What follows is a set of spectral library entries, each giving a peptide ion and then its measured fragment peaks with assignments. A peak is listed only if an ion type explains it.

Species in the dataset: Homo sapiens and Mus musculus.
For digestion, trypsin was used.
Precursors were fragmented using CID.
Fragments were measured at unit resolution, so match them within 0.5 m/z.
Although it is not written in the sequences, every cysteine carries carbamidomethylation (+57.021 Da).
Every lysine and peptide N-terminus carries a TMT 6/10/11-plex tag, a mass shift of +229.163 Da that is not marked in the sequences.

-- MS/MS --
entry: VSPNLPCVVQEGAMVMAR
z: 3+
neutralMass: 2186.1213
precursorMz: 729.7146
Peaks
246.2 / 97 y2
329.2 / 54 b1
377.2 / 281 y3
476.1 / 212 y4
477.2 / 66 y4 isotope
546.4 / 138 y10^2
598.5 / 664 b9^2
607.2 / 99 y5
627.3 / 112 b4
678.3 / 179 y6
718.0 / 97 b11-18^2
735.2 / 167 y7
740.4 / 793 b5
741.4 / 158 b5 isotope
780.8 / 121 y14^2
790.9 / 386 b13^2
856.8 / 117 b14^2
864.3 / 275 y8
865.2 / 55 y8 isotope
906.0 / 999 b15^2
971.4 / 118 b16^2
992.4 / 233 y9
1007.0 / 119 b17^2
1091.4 / 145 y10
1096.6 / 107 b8
Conf.: high

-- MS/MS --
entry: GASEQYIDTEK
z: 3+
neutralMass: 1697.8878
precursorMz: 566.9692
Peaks
352.1 / 416 b5^2
376.3 / 796 y1
377.1 / 129 y1 isotope
408.8 / 235 y5-18^2
417.7 / 66 y5^2
433.3 / 631 b6^2
488.2 / 45 y2-17
489.9 / 999 b7^2
505.4 / 287 y2
547.3 / 173 b8^2
560.9 / 480 precursor-18^3
589.0 / 190 b9-18^2
597.8 / 359 b9^2
606.4 / 189 y3
653.4 / 706 b10-18^2
662.5 / 267 b10^2 or y9-18^2
702.3 / 200 b5
703.3 / 530 y4-18
721.3 / 393 y4
722.3 / 55 y4 isotope
816.5 / 59 y5-18
834.5 / 31 y5
865.4 / 476 b6
866.4 / 130 b6 isotope
1093.4 / 32 b8
Conf.: high